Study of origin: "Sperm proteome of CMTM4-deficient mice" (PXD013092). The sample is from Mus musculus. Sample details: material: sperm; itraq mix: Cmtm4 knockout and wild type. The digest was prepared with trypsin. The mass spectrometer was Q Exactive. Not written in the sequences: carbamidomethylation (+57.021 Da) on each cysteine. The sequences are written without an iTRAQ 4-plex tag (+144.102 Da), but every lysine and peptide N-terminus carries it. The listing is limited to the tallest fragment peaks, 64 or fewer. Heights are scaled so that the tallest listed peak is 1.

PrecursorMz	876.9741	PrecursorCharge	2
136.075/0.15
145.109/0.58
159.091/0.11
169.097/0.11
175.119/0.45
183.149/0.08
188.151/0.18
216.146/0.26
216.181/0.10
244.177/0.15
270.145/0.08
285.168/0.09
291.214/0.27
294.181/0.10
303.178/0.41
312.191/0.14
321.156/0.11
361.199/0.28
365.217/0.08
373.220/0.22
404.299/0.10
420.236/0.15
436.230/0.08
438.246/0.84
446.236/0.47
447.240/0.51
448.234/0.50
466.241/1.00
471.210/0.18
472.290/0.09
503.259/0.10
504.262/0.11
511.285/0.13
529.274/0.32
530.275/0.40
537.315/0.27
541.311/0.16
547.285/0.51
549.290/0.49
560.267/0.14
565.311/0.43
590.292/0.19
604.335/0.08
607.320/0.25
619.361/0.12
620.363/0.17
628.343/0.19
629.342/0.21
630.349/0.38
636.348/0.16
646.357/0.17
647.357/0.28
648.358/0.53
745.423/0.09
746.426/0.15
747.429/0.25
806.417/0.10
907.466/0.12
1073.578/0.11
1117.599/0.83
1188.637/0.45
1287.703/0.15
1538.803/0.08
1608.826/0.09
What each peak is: 175.119 y1 +R; 607.320 y5; 806.417 y7 +AQ; 907.466 y8 +T; 1117.599 y10 +PL; 1188.637 y11 +A; 1287.703 y12 +V; 216.146 b1 +A; 303.178 b2 +S; 466.241 b3 +Y; 565.311 b4 +V; 636.348 b5 +A; 321.156 y2-NH3; 590.292 y5-NH3; 285.168 b2-H2O; 448.234 b3-H2O; 188.151 a1; 438.246 a3; 537.315 a4; 169.097 internal-AP; 270.145 internal-PAT; 294.181 internal-PLT-H2O; 312.191 internal-PLT; 511.285 internal-PLTAQ; 136.075 imm Y; 145.109 whole tag
Matches:
#1 ASYVAPLTAQPATYR (confidence 0.99)
PTMs: only the fixed ones
Calculated monoisotopic mass: 1751.9328 Da
Cleavages seen: 9 of 14
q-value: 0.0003
Neutral mass: 1751.934 Da
Order not shown by the fragments: P6-L7, A9-Q10, P11-Y14